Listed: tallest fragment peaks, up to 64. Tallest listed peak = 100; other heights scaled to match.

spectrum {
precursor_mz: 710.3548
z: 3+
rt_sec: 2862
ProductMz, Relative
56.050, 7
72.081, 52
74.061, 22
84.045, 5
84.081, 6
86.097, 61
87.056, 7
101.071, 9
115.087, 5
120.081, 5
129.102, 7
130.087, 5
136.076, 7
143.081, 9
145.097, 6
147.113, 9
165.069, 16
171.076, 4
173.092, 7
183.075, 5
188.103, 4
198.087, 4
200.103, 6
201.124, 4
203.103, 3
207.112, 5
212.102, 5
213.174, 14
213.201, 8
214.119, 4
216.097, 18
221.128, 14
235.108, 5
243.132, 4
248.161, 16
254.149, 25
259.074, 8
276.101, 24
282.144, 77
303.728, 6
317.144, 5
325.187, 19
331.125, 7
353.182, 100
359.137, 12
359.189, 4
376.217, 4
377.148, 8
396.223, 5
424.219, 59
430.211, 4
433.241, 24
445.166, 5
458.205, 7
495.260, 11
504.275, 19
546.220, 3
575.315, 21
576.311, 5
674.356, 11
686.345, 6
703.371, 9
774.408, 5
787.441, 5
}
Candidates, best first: {"(pyro)-QAVAAATNTNDITTAQAAGQTK": "very high, 99%"}
Precursor error: +1.4 ppm
Share of listed intensity explained: 78%
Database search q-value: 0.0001
Organism: Fructobacillus tropaeoli
Observed mass: 2128.043 Da
Stretches of unproven order: Q1-A2, T7-T14
Peak annotations: b4 = 353.182, b3 = 282.144, imm(L/I) = 86.097, b5 = 424.219, imm(V) = 72.081, a3 = 254.149, y4 = 433.241, y1++ = 74.061, y6 = 575.315, y5 = 504.275, a4 = 325.187, internal-TN = 216.097, y2 = 248.161, b6 = 495.260, imm(Q) = 101.071, y1 = 147.113, internal-AA = 143.081, y7 = 703.371, y1-H2O = 129.102, internal-AT = 173.092, internal-TND = 331.125, imm(N) = 87.056, internal-AT-CO = 145.097, imm(K-NH3) = 84.081, internal-AQ = 200.103, y7-NH3 = 686.345, y8 = 774.408, a5 = 396.223, y1-NH3 = 130.087, a1 = 84.045, b2 = 183.075, internal-NTND = 445.166, internal-AA-CO = 115.087, internal-TNT = 317.144, internal-AAA = 214.119, internal-TN-CO = 188.103, y3-NH3 = 359.189, internal-TN-H2O = 198.087, y3 = 376.217, internal-TT = 203.103

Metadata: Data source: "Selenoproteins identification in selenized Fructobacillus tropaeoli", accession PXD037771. The sample originates from Fructobacillus tropaeoli. Conditions of this sample: strain: CRL 2034; material: cell-free extract; medium: MRSf; time: 24 h growth; extract: size-exclusion chromatography selenium peak fraction, trypsin digest. The sample was digested using trypsin. The mass spectrometer used was Q Exactive HF, with HCD as the fragmentation method.